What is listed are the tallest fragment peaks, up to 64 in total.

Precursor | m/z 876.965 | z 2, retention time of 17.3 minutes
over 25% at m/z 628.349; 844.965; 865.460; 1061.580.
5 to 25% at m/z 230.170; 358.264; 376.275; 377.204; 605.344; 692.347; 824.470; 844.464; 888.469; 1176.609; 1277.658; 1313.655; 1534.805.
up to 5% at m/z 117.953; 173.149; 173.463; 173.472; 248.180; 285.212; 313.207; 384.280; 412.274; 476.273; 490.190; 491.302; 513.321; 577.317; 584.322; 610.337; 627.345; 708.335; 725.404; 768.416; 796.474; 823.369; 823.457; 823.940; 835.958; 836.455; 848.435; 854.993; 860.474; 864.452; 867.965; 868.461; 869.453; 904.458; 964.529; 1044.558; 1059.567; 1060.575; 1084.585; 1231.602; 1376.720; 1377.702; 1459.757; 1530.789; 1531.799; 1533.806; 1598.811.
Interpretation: [TMT6plex]-M[Oxidation]VTDPVPYNDK[TMT6plex] (confident)
Share of listed intensity explained: 81%
Backbone bonds with an ion: 9 of 10
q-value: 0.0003
From protein: Isocitrate dehydrogenase [NAD] subunit 2, mitochondrial (CTHT_0033640, G0S5U4)
Location: 258-268
Protein's organism: Chaetomium thermophilum
Observed mass: 1751.915 Da
Marked peaks: 376.28 -> y1+ +K[TMT6plex]; 491.30 -> y2+ +D; 605.34 -> y3+ +N; 865.46 -> y5+ +PY; 964.53 -> y6+ +V; 1061.58 -> y7+ +P; 1176.61 -> y8+ +D; 1277.66 -> y9+ +T; 1376.72 -> y10+ +V; 377.20 -> b1+ +[TMT6plex]-M[Oxidation]; 476.27 -> b2+ +V; 577.32 -> b3+ +T; 692.35 -> b4+ +D; 888.47 -> b6+ +PV; 358.26 -> y1-H2O+; 848.44 -> y5-NH3+; 1044.56 -> y7-NH3+; 412.27 -> b2-CH4SO+; 513.32 -> b3-CH4SO+; 628.35 -> b4-CH4SO+; 725.40 -> b5-CH4SO+; 824.47 -> b6-CH4SO+; 1084.59 -> b8-CH4SO+; 1313.66 -> b10-CH4SO+; 860.47 -> a6+; 844.97 -> precursor-CH4SO++; 867.97 -> precursor-H2O++; 490.19 -> internal PYND; 230.17 -> tag ion; 868.46 -> precursor-H2O++ M+1

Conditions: In terms of species, the sample is from Thermochaetoides thermophila. Sample details: strain: CGMCC 3.17990; material: mycelium; medium: CCM medium; time: 3 days growth; temperature: 30, 50 and 55 °C mixed in one TMT set; fraction: 12. Enzymatic digestion was performed using trypsin. Spectra from Q Exactive Plus, fragmentation method HCD.